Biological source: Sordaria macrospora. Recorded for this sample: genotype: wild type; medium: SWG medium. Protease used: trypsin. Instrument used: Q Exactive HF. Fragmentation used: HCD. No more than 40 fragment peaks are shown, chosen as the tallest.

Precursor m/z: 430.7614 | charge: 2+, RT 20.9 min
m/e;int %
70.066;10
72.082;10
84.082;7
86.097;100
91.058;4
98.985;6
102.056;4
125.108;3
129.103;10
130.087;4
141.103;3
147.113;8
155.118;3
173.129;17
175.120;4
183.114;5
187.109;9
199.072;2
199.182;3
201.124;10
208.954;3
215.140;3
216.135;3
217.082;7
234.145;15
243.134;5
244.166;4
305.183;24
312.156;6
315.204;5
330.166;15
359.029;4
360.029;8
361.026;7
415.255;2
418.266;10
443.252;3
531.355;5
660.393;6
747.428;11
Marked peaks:
y1 +K	147.113
y2 +S	234.145
y3 +A	305.183
y4 +I	418.266
y5 +L	531.355
y6 +E	660.393
y7 +S	747.428
b2 +LS	201.124
b3 +E	330.166
b4 +L	443.252
y1-H2O	129.103
y1-NH3	130.087
y2-H2O	216.135
b2-H2O	183.114
b3-H2O	312.156
a2	173.129
a4	415.255
SE-H2O internal	199.072
EL-CO internal	215.140
SE internal	217.082
EL internal	243.134
Imm-K-NH3	84.082
Imm-L/I	86.097
Imm-E	102.056
Best candidate: LSELIASK
P(correct): 99%
PTMs: none; Chemical formula: C38H69N9O13; Calculated monoisotopic mass: 859.5015 Da; Precursor error: +7.9 ppm; Bonds covered: 7 of 7; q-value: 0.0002; Protein: Alpha-1,4 glucan phosphorylase (SMACR_09126, A0A8S8ZGG3); Measured neutral mass: 859.508 Da; Order not fixed by the main ion series: none